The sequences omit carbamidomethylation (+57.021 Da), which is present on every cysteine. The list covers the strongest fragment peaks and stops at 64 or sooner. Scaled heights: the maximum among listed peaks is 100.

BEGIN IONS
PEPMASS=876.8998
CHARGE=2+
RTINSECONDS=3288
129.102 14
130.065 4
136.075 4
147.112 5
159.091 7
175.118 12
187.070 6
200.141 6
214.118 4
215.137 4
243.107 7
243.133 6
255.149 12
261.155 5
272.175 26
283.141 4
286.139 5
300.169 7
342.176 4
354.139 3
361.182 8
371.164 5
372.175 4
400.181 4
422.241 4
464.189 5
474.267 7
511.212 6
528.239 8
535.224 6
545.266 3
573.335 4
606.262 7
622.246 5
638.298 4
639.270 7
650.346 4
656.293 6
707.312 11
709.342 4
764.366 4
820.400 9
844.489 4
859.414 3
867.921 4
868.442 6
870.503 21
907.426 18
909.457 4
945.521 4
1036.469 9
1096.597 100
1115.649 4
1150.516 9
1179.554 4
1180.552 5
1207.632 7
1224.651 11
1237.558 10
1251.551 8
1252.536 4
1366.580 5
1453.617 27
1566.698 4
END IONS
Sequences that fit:
- WLSDTNESLTAACER (prob. 99%)
Chemical formula: C72H113N21O28S
Monoisotopic mass: 1751.7785 Da
Matched intensity: 32%
Backbone bonds with an ion: 13 of 14
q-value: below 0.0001
Observed mass: 1751.785 Da
What each peak is: 1453.617: y13; 272.175: a2; 907.426: y8; 175.118: y1; 707.312: y6; 1036.469: y9; 1150.516: y10; 820.400: y7; 1251.551: y11; 300.169: b2; 159.091: imm. W; 606.262: y5; 535.224: y4; 1366.580: y12; 464.189: y3; 1566.698: y14

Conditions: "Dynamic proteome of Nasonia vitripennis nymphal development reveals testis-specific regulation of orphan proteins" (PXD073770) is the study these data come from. This one is from Nasonia vitripennis. For digestion, trypsin was used. For these measurements the instrument was Q Exactive HF.